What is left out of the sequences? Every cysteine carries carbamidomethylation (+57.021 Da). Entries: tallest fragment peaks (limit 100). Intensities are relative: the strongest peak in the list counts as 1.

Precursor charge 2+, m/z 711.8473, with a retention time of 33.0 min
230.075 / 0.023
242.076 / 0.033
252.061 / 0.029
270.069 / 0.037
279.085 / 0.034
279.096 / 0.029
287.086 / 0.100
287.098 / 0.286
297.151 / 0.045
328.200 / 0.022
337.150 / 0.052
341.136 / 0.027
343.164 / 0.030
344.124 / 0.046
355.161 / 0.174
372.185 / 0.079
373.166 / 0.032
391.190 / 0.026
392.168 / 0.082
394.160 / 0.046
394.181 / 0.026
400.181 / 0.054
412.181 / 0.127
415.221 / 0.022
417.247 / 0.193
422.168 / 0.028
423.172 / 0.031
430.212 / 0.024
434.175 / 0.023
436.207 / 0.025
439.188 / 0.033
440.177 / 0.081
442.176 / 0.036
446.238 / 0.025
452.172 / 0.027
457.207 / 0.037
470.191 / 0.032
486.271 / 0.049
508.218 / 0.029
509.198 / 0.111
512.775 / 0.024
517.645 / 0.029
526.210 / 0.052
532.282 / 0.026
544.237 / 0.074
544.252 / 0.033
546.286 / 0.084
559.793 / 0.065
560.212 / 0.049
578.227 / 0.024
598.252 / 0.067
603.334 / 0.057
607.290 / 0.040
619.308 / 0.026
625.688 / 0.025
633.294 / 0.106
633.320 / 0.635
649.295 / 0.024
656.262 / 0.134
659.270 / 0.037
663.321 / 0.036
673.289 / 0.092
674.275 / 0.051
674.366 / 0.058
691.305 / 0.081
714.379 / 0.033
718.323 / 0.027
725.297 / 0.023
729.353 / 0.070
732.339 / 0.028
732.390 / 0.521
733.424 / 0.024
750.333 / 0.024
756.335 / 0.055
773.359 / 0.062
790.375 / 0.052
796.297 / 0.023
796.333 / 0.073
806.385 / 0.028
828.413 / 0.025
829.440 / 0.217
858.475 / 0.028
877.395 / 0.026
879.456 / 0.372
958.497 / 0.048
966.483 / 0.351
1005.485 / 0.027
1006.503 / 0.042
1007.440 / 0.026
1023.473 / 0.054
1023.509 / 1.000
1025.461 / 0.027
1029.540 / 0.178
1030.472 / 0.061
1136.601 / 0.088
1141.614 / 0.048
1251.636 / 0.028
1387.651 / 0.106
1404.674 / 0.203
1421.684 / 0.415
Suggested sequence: GNDLGSFVSEAQAK - 0.99
Chemical formula: C60H95N17O23
Calculated mass: 1421.6787 Da
Error: +1.0 ppm
Intensity explained: 53%
Bond coverage: 9 of 13
Residues the ladder does not order: G1-N2, A11-K14
What each peak is:
| m/z | ion |
|---|---|
| 1023.509 | y10+ |
| 633.320 | y6+ |
| 732.390 | y7+ |
| 879.456 | y8+ |
| 966.483 | y9+ |
| 287.098 | b3+ |
| 417.247 | y4+ |
| 673.289 | b7-H2O+ |
| 1136.601 | y11+ |
| 546.286 | y5+ |
| 440.177 | b5-NH3+ |
| 691.305 | b7+ |
| 372.185 | a4+ |
| 544.237 | b6+ |
| 559.793 | y11-H2O++ |
| 773.359 | b8-NH3+ |
| 400.181 | b4+ |
| 790.375 | b8+ |
| 674.275 | b7-NH3+ |
| 1006.503 | y10-NH3+ |
| 270.069 | b3-NH3+ |
| 457.207 | b5+ |
| 714.379 | y7-H2O+ |
| 439.188 | b5-H2O+ |
| 343.164 | internal NDL |
| 1251.636 | y12+ |
| 1005.485 | y10-H2O+ |
| 877.395 | b9+ |
| 230.075 | internal ND |
| 328.200 | y3-H2O+ |
Further peaks fit a co-eluting peptide: M[Oxidation]MIAQPLEVTDR, 2+, precursor 710.35. Ions: b2+ 279.085, y3+ 391.190, b3+ 392.168, y5+ 619.308, y7+ 829.440, y10+ 1141.614

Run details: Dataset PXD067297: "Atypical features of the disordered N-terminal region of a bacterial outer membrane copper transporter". This one is from Caulobacter vibrioides NA1000. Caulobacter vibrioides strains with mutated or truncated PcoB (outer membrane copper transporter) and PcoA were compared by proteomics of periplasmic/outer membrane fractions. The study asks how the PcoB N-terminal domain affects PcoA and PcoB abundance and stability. Conditions of this sample: strain: NA1000; medium: PYE. Peptides were generated by digestion with trypsin. The mass spectrometer used for acquisition was timsTOF Pro.